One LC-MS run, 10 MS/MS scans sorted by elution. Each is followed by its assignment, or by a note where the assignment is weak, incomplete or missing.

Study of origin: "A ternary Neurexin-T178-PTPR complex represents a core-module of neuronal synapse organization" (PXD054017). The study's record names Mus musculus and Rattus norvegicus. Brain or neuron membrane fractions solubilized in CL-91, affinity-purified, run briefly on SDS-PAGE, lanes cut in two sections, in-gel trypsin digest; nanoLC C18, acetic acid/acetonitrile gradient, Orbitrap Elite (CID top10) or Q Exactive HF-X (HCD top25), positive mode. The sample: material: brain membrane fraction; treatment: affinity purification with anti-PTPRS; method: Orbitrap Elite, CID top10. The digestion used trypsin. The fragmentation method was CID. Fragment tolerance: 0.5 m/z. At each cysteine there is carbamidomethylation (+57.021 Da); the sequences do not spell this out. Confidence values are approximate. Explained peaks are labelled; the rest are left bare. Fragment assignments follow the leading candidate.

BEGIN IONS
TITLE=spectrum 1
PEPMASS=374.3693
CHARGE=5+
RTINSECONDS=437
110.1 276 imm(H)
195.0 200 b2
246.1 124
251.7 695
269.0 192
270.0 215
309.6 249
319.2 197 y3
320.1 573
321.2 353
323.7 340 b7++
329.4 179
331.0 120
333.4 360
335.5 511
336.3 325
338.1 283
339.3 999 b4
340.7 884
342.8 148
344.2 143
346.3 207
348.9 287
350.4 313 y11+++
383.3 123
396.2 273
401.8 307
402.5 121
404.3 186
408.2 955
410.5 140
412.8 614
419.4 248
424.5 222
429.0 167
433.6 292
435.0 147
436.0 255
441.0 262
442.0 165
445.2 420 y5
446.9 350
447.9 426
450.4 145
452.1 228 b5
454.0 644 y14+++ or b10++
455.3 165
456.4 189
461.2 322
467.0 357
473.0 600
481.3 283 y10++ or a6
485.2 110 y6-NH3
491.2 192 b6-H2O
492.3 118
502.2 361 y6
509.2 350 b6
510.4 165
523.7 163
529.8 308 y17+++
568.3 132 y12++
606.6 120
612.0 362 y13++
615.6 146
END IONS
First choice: HGSGLGHSSSHGQHGS[-18.0106]GSGR
P(correct): 0.65
Could also be: HGSGLGHSSSHGQHGSGS[-18.0106]GR 0.20
Same sequence; the site is what is uncertain.

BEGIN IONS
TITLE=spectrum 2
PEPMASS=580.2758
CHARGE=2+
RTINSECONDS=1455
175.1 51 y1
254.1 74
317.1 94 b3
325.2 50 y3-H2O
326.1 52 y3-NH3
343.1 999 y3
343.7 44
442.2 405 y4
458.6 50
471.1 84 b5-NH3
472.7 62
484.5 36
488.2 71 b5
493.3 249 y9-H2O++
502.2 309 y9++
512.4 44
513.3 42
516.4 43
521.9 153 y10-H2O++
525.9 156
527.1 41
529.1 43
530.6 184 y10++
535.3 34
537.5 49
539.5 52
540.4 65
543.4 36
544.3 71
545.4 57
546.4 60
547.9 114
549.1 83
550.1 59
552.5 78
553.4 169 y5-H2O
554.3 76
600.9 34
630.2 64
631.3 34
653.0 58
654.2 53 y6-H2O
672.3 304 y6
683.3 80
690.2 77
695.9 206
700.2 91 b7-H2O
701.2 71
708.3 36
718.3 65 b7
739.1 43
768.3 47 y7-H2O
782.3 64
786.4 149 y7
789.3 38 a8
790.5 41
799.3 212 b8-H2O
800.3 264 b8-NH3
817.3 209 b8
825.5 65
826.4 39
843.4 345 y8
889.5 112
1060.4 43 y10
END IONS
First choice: VGCGNTEVPAR
P(correct): 0.99

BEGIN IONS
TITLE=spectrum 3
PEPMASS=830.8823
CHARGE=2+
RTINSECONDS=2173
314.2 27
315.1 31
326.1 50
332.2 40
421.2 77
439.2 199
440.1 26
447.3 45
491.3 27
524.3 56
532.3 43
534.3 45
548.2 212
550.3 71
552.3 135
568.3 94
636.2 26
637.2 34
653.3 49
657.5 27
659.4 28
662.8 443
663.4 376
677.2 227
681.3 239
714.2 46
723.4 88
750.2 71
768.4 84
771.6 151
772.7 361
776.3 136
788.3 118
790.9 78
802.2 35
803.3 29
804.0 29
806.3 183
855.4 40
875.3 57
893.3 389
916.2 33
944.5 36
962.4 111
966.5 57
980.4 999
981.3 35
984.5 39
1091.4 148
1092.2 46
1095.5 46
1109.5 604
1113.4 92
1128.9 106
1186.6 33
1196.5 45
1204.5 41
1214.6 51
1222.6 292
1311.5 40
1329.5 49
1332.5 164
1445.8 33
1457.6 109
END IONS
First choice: no peptide assigned

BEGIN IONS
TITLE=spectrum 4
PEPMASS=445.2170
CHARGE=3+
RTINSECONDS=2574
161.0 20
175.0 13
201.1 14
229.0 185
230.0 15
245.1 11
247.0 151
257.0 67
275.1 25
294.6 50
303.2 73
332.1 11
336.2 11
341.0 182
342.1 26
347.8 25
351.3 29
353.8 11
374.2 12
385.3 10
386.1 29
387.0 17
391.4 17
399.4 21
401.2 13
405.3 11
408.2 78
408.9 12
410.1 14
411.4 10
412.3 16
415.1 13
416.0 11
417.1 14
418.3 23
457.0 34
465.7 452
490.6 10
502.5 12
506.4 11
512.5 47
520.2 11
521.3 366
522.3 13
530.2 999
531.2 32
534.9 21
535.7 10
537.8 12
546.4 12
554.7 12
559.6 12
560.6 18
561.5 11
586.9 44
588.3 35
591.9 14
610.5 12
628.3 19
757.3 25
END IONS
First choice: unknown

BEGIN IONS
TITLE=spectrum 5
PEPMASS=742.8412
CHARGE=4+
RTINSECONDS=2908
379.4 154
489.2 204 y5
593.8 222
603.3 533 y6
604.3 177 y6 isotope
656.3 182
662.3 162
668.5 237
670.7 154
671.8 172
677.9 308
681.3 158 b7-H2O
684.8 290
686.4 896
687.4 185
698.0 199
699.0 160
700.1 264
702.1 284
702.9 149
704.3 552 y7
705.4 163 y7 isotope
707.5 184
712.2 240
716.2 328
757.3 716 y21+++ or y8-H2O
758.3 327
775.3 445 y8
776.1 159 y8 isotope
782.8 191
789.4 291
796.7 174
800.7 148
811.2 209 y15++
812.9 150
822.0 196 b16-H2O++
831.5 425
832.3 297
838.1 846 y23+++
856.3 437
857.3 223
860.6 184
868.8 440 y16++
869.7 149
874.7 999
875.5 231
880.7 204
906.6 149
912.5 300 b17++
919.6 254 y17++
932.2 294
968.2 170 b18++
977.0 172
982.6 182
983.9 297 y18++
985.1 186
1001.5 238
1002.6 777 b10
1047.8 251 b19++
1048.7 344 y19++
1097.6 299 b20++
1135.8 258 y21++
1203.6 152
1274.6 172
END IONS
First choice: SGALQIESSEETDQGKYE[-18.0106]CVATNSAGVR
P(correct): 0.60
Could also be: SGALQIESSEETD[-18.0106]QGKYECVATNSAGVR 0.20
Same sequence; the site is what is uncertain.

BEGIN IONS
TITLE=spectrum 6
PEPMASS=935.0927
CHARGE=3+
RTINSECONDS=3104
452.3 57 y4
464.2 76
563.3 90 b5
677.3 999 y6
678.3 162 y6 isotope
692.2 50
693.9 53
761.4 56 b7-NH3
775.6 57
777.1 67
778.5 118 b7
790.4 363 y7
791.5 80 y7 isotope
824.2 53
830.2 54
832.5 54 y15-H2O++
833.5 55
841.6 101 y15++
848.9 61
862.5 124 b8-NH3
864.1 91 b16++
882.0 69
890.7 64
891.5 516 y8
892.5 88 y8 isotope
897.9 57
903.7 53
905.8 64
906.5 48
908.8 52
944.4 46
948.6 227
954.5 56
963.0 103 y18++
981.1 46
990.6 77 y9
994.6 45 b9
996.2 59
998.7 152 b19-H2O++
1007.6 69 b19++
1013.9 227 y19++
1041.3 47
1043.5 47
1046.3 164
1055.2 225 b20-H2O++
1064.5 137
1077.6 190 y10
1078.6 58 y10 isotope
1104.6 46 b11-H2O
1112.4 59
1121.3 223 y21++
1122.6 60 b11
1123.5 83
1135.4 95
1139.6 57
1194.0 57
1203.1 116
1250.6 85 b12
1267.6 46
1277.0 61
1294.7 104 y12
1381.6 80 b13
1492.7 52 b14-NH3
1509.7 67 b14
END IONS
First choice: VSNVYSQTN[+0.9840]GAQMQGCSVTLPQSMSK
P(correct): 0.95

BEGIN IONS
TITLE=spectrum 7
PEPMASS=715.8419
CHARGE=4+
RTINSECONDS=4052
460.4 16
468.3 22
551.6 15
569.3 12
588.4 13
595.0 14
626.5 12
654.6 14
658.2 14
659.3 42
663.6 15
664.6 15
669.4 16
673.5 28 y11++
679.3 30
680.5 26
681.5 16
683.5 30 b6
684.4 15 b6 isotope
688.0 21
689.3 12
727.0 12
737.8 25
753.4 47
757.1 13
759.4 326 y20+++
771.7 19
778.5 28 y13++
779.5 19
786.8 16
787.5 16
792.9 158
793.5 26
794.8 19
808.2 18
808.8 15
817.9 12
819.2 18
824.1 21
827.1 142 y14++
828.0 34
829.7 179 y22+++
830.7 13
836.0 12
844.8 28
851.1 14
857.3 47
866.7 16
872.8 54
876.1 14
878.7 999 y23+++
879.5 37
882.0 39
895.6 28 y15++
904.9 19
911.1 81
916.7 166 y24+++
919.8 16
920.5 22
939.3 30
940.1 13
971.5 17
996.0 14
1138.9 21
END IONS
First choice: INFQT[-18.0106]PGMLSHPPIPITDMAEHM[+15.9949]ER
P(correct): 0.45
Could also be: INFQT[-18.0106]PGMLSHPPIPITDM[+15.9949]AEHMER 0.20; INFQTPGMLS[-18.0106]HPPIPITDMAEHM[+15.9949]ER 0.10
Same sequence; the site is what is uncertain.

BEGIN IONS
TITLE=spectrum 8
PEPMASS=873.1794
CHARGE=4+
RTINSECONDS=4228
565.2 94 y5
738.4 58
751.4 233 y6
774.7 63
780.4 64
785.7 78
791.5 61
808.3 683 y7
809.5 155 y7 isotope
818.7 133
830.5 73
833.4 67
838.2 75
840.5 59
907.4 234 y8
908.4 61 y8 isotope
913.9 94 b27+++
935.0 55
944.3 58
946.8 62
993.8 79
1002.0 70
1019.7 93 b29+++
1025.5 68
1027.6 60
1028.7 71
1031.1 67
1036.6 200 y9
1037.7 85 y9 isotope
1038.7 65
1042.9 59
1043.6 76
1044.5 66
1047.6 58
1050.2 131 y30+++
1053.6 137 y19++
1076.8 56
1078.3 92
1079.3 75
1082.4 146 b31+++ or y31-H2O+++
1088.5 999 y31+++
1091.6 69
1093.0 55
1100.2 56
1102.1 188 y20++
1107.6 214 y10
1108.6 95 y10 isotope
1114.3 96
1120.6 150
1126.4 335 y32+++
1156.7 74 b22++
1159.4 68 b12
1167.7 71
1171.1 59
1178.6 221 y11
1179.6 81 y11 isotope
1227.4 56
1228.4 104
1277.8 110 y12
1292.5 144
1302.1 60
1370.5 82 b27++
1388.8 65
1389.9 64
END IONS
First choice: INN[+0.9840]GSSQADGTLKPVDEKEEVVAAEVGWMTSVK
P(correct): 0.70
Could also be: IN[+0.9840]NGSSQADGTLKPVDEKEEVVAAEVGWMTSVK 0.15; INNGSSQ[+0.9840]ADGTLKPVDEKEEVVAAEVGWMTSVK 0.10
Same sequence; the site is what is uncertain.

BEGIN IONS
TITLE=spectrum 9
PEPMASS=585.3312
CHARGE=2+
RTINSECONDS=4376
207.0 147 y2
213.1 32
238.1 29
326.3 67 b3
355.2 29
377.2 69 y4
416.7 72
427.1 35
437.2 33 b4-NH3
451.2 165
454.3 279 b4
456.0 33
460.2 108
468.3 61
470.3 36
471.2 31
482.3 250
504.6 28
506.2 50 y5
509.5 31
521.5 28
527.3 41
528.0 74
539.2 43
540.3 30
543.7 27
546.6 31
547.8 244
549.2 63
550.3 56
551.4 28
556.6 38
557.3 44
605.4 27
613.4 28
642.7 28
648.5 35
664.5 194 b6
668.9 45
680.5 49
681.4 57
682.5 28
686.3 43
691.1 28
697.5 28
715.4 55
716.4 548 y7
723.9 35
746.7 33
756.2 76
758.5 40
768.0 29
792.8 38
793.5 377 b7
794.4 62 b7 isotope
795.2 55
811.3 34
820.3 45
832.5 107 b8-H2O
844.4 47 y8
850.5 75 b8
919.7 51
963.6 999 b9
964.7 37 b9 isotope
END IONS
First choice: VILQPLEGIMG
P(correct): 0.99

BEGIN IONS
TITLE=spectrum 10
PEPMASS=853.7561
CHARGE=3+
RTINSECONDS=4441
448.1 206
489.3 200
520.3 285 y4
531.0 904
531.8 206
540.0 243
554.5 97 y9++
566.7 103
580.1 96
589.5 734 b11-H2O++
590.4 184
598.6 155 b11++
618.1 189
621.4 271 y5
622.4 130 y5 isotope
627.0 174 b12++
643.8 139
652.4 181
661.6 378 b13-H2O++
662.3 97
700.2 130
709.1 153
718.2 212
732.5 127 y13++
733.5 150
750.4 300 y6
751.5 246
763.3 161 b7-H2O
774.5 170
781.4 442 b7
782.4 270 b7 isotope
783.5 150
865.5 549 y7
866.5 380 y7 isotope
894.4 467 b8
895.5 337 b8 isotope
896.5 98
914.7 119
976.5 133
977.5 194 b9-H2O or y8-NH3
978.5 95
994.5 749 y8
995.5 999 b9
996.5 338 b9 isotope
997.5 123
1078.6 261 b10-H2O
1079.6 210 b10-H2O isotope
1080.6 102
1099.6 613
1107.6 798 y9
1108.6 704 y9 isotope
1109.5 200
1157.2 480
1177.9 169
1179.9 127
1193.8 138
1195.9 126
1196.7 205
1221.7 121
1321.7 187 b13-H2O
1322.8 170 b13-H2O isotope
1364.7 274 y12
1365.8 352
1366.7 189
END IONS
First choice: HNVDDSLLTTVGSLLEDETYT[-18.0106]VR
P(correct): 0.60
Could also be: HNVDDSLLTTVGSLLEDET[-18.0106]YTVR 0.15; HNVDDSLLTTVGSLLED[-18.0106]ETYTVR 0.10
Same sequence; the site is what is uncertain.